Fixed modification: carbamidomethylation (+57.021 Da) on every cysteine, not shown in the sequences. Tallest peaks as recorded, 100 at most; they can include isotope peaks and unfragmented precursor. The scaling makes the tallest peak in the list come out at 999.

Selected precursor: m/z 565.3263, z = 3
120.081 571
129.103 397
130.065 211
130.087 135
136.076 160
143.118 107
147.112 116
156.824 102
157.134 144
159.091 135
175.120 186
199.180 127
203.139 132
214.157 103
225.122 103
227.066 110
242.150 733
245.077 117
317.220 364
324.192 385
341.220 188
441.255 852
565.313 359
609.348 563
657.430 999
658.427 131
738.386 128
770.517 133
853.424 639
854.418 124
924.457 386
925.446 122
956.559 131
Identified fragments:
147.112	y1
317.220	y3
657.430	y7
770.517	y8
956.559	y10
441.255	b5
609.348	b7
738.386	b8
853.424	b9
924.457	b10
129.103	y1-H2O
130.087	y1-NH3
227.066	internal ED-H2O
242.150	internal ALG
245.077	internal ED
341.220	internal GALV
Plausible peptides: {"RAVGGPAEDALGALVGLK": 0.90}
Elemental formula: C74H128N22O23 | Theoretical neutral mass: 1692.9523 Da | Cleavages seen: 8 of 17 | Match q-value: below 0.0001 | Residues the ladder does not order: R1-G5, P6-A7, G12-V15, G16-L17

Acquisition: Sample from Microbacterium sp. The study examines the proteome of Microbacterium sp. HG3 exposed to 10 µM uranyl nitrate compared with unexposed control cultures. Samples were taken 30 min, 4 h and 24 h after exposure, and spectra were searched against a protein database derived from the strain's complete genome. Conditions of this sample: strain: HG3. Enzyme: trypsin. Instrument: Q Exactive HF.